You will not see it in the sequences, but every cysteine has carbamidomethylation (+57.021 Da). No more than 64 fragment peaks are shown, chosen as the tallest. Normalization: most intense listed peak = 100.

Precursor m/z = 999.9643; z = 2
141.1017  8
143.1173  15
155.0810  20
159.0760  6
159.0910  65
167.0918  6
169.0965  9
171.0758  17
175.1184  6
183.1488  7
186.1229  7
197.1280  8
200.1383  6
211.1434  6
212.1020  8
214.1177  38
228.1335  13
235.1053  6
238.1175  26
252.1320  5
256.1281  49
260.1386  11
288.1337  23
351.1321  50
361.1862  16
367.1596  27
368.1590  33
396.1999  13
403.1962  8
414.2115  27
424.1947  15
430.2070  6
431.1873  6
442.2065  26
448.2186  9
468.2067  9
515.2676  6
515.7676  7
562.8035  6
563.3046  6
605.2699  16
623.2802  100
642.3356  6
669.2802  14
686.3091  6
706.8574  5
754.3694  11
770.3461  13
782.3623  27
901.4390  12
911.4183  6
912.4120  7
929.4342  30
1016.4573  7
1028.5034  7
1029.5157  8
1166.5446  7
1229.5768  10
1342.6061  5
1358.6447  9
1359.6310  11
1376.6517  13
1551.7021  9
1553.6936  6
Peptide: VNFSPPGDTSNLFPGTWY
Estimated probability: 90%
PTMs: none
Formula: C94H127N21O28
Monoisotopic mass: 1997.9159 Da
Error: -0.9 ppm
Backbone bonds with an ion: 6 of 17
Neutral mass: 1997.914 Da
Peptide ends: one end was not made by the enzyme
Residues the ladder does not order: V1-N2, P5-L12, P14-T16, W17-Y18
What each peak is: 159.0910 [immonium W], 186.1229 [a2], 214.1177 [b2], 238.1175 [internal-PGT-H2O], 252.1320 [internal-PPG], 256.1281 [internal-PGT], 361.1862 [b3], 367.1596 [internal-PPGD], 368.1590 [y2], 403.1962 [internal-FPGT], 430.2070 [b4-H2O], 431.1873 [b4-NH3], 442.2065 [internal-PGTW], 448.2186 [b4], 468.2067 [internal-PPGDT], 605.2699 [y5-H2O], 623.2802 [y5], 770.3461 [y6], 1229.5768 [b12], 1358.6447 [b13-H2O], 1359.6310 [b13-NH3], 1376.6517 [b13], 1551.7021 [y14]

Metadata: Sample conditions: material: liver. Proteins were proteolysed with trypsin. Fragmentation by HCD.